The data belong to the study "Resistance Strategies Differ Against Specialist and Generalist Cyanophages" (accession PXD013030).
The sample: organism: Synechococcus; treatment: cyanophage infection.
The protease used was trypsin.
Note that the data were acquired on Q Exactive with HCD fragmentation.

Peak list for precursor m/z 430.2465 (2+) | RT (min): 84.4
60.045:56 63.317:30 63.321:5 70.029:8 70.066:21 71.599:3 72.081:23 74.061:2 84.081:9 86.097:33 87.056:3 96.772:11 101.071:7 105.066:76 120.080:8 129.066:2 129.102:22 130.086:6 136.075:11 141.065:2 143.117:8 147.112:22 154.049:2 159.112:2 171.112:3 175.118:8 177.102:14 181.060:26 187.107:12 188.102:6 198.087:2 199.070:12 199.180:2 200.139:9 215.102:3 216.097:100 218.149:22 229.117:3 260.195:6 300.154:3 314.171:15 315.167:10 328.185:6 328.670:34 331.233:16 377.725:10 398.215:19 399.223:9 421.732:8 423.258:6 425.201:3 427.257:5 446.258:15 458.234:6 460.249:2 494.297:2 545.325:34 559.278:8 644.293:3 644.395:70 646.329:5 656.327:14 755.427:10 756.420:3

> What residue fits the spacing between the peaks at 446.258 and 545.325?
The residue mass of valine (V) is 99.068, which matches the gap of 99.067.

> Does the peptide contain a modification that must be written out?
No modification to report.

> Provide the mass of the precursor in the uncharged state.
M = (m/z − 1.00728) × 2 = 858.478 Da.

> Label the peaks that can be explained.
147.112 → y1
218.149 → y2
331.233 → y3
446.258 → y4
545.325 → y5
644.395 → y6
216.097 → b2
315.167 → b3
129.102 → y1-H2O
130.086 → y1-NH3
200.139 → y2-H2O
755.427 → y7-NH3
377.725 → y7-H2O^2+
198.087 → b2-H2O
199.070 → b2-NH3
60.045 → a1
188.102 → a2
421.732 → precursor-NH3^2+
187.107 → internal VD-CO
215.102 → internal VD
229.117 → internal DL
300.154 → internal DLA
314.171 → internal VVD
328.185 → internal VDL
399.223 → internal VDLA
72.081 → imm(V)
84.081 → imm(K-NH3)
86.097 → imm(L/I)
101.071 → imm(Q)

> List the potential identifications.
SQVVDLAK - confident

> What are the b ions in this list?
b2 and b3.

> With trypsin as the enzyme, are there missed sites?
There are none.

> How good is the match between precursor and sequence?
Calculated m/z 430.2478 implies an error of -3.1 ppm.

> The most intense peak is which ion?
You are looking at b2 at m/z 216.097, which corresponds to the first 2 residues (SQ), charge 1+.